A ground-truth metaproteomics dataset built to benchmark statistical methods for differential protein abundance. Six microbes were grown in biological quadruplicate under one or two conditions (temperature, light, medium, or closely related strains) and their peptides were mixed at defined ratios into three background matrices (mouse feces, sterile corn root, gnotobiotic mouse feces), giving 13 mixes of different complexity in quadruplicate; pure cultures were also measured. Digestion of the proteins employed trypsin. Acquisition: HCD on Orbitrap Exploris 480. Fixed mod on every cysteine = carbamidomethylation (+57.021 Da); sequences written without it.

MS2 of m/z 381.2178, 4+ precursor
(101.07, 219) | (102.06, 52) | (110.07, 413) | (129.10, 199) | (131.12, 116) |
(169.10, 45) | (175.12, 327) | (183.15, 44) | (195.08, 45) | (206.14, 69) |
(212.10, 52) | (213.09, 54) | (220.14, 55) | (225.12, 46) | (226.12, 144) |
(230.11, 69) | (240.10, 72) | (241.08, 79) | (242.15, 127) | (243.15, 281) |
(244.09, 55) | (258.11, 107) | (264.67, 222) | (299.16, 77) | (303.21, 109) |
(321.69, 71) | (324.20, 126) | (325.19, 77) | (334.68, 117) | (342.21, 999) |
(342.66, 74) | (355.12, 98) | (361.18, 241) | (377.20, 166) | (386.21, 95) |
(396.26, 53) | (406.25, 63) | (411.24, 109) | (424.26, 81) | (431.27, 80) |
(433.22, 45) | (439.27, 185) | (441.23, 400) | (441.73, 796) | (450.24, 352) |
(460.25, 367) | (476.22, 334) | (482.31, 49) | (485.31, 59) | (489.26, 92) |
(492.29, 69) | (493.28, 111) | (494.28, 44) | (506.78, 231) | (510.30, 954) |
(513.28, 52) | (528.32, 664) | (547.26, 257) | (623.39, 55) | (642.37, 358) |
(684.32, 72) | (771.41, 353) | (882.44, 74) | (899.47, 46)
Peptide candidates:
#1 NKVPALQENPQKR: 0.98
Modified residues: none
Formula: C65H112N22O20
Calculated monoisotopic mass: 1520.8423 Da
Mass error: -0.2 ppm
Explained intensity: 72%
Bond coverage: 11 of 12
Ions assigned:
imm(Q): 101.07
imm(E): 102.06
internal PA: 169.10
y1: 175.12
internal NP: 212.10
b4²⁺: 220.14
b2-NH3: 226.12
internal QE-CO: 230.11
internal QE-H2O: 240.10
internal LQ: 242.15
b2: 243.15
internal EN: 244.09
internal QE: 258.11
y4²⁺: 264.67
y2: 303.21
y5²⁺: 321.69
b3-H2O: 324.20
b3-NH3: 325.19
b3: 342.21
y6-H2O²⁺: 377.20
y6²⁺: 386.21
internal KVPA: 396.26
y3: 431.27
b4: 439.27
y7-H2O²⁺: 441.23
y7-NH3²⁺: 441.73
y7²⁺: 450.24
a5: 482.31
b9-NH3²⁺: 489.26
b5-H2O: 492.29
y8²⁺: 506.78
b5: 510.30
y4: 528.32
b6: 623.39
y5: 642.37
y6: 771.41
y7-NH3: 882.44
y7: 899.47
Looks chimeric with: RGFDAHVGER, charge 3, m/z 381.86; its peaks: y3 361.18, y4 460.25, b4 476.22, b5 547.26, b6 684.32